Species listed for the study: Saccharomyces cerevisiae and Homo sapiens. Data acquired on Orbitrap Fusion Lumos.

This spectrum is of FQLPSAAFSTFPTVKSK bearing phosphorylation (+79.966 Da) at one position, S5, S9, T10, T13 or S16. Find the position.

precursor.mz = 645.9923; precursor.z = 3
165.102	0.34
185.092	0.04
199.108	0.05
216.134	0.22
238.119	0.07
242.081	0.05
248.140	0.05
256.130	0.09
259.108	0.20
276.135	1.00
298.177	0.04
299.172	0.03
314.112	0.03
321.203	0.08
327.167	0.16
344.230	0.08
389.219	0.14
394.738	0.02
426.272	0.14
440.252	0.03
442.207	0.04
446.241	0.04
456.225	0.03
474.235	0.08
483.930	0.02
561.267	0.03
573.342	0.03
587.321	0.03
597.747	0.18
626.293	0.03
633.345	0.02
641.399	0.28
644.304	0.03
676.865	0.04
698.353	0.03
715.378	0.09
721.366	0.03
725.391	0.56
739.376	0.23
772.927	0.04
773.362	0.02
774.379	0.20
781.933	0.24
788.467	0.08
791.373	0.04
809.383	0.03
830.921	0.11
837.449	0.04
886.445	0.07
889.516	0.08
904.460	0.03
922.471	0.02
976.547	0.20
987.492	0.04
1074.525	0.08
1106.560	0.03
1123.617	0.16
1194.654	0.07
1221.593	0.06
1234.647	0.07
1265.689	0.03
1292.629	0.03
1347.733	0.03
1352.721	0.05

The ions y2 at 314.112 and y3 at 442.207 fit S16 and not T13. y2 at 314.112, y3 at 442.207 and y6 at 739.376 will fit S16 but will not fit T10. A fit to y3 at 442.207, y6 at 739.376 and y8 at 987.492 is obtained with S16 and not with S9. The modification resides on S16; written in full, FQLPSAAFSTFPTVKS(+79.97)K.

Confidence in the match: 99%
What each peak is: 314.112 y2 +S(+79.97)K, 442.207 y3 +K, 739.376 y6 +PTV, 886.445 y7 +F, 987.492 y8 +T, 1074.525 y9 +S, 1221.593 y10 +F, 1292.629 y11 +A, 774.379 y14²⁺ +PSA, 830.921 y15²⁺ +L, 276.135 b2 +FQ, 389.219 b3 +L, 715.378 b7, 216.134 y2-H3PO4, 344.230 y3-H3PO4, 641.399 y6-H3PO4, 721.366 y6-H2O, 321.203 y6-H3PO4²⁺, 788.467 y7-H3PO4, 394.738 y7-H3PO4²⁺, 889.516 y8-H3PO4, 976.547 y9-H3PO4, 1123.617 y10-H3PO4, 1194.654 y11-H3PO4, 1265.689 y12-H3PO4, 633.345 y12-H3PO4²⁺, 1352.721 y13-H3PO4, 676.865 y13-H3PO4²⁺, 725.391 y14-H3PO4²⁺, 781.933 y15-H3PO4²⁺, 259.108 b2-NH3, 698.353 b7-NH3, 248.140 a2, 185.092 PS internal, 199.108 PT internal, 238.119 PSA-H2O internal, 256.130 PSA internal, 298.177 LPS internal, 327.167 PSAA internal, 426.272 PTVK internal, 474.235 PSAAF internal, 561.267 PSAAFS internal